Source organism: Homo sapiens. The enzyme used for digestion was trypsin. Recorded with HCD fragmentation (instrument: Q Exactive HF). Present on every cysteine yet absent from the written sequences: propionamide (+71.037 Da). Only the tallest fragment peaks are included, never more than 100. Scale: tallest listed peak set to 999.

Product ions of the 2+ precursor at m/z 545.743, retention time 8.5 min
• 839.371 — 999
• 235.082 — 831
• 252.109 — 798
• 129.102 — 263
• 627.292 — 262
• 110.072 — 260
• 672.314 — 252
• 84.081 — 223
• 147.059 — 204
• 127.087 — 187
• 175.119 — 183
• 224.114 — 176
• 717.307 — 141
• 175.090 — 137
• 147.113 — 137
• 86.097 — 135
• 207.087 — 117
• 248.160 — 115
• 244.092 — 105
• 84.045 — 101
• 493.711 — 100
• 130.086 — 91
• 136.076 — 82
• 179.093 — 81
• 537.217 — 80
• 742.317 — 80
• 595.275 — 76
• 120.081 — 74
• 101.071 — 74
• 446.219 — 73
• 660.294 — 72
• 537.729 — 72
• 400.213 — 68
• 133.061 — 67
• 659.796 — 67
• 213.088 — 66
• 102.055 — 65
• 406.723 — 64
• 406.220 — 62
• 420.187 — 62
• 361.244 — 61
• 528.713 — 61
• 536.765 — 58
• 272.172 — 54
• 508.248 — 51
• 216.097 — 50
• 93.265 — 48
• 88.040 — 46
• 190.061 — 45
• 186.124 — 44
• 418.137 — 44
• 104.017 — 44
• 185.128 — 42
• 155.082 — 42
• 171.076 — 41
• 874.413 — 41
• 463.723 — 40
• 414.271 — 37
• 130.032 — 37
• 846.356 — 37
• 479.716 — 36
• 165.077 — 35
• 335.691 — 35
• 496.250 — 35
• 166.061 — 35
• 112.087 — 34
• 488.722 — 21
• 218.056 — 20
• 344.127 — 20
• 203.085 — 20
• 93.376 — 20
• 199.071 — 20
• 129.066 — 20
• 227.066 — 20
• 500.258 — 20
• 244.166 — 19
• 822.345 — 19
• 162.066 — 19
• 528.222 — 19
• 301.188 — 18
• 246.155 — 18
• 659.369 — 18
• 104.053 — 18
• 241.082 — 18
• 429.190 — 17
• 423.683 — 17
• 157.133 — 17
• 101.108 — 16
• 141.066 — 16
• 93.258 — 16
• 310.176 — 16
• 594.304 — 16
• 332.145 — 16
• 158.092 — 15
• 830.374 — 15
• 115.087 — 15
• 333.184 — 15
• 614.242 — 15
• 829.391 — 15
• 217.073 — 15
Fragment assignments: y1 +R 175.12; y2 +A 246.16; y3 +S 333.18; y4 +Y 496.25; y5 +M 627.29; y6 +D 742.32; y7 +P 839.37; y7^2 420.19; y8^2 +H 488.72; b2 +NH 252.11; y1-17 158.09; y7-17 822.35; y8-18^2 479.72; b2-17 235.08; a2 224.11; internal PD 213.09; internal PDM 344.13; D immonium 88.04; M immonium 104.05; H immonium 110.07; R-17 immonium 112.09; Y immonium 136.08
Proposed peptide: NHPDMYSAR
Reliability: 99%
Mods: none; Molecular formula: C45H67N15O15S; Theoretical neutral mass: 1089.4662 Da; Bonds covered: 8 of 8; Order taken from the database: none